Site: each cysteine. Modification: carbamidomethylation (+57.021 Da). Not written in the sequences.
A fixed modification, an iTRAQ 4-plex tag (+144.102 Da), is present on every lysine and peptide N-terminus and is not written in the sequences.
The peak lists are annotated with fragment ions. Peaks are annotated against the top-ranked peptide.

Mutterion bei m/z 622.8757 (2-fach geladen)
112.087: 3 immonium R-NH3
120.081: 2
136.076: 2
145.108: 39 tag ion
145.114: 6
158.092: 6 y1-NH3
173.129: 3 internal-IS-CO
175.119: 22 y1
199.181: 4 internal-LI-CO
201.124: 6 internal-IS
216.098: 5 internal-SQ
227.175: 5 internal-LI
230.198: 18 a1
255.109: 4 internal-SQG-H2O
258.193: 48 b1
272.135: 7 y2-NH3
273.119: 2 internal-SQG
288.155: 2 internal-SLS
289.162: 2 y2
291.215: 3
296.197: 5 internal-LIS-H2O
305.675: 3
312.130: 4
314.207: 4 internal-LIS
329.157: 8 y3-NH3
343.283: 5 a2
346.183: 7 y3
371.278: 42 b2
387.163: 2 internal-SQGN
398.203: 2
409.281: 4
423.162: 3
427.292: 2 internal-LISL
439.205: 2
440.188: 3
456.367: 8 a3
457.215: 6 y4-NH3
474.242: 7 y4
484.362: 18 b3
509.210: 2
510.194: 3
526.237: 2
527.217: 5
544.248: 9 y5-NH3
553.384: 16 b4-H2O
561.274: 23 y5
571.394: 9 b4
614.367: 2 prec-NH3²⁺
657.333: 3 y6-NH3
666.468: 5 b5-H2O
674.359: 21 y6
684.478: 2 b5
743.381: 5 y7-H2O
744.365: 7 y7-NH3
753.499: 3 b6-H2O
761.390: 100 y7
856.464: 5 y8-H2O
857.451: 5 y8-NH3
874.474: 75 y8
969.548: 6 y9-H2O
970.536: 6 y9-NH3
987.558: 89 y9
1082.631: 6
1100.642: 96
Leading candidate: LLISLSQGNR
Probability correct: 99%
Matched intensity: 82%
Protein: Annexin A11 (Anxa11, P97384)
Position in protein: 335-344
Taxon: Mus musculus

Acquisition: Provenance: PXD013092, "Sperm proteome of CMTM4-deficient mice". This one is from Mus musculus. The sample: material: sperm; itraq mix: Cmtm4 knockout and wild type. Protease: trypsin. Note that the instrument was Q Exactive.